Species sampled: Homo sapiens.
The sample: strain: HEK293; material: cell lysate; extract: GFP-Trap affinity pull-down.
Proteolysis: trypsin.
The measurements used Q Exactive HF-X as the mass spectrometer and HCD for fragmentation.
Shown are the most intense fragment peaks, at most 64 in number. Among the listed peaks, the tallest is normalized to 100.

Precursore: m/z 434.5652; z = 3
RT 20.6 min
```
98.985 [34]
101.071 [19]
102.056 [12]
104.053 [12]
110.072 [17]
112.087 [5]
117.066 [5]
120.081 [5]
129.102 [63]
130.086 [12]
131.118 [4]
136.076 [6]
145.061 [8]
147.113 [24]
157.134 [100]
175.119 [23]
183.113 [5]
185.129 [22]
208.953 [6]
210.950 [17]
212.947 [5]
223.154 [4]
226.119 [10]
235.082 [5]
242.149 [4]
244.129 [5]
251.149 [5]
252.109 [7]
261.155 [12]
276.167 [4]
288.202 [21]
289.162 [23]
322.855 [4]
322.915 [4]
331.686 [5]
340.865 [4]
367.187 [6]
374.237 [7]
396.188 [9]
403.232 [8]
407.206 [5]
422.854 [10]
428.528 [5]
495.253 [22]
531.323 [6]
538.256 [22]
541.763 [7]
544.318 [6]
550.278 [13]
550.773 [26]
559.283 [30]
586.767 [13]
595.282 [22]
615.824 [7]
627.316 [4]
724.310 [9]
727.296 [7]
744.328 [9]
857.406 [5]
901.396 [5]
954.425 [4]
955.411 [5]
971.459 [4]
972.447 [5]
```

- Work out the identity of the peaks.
    157.13 a2
  129.10 y1-H2O
  559.28 y9 2+
  550.77 y9-NH3 2+
  147.11 y1
  495.25 y8 2+
  185.13 b2
  101.07 imm Q
  550.28 y9-H2O 2+
  102.06 imm E
  261.16 y2
  130.09 y1-NH3
  615.82 y10 2+
  374.24 y3
  244.13 y2-NH3
  112.09 imm R-NH3

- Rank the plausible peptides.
  ALQTERNDLNK (0.99)

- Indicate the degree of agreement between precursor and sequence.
  Since the calculated m/z is 434.5651, the error works out to +0.2 ppm.

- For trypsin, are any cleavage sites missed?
  Yes: after R6 (1 in all).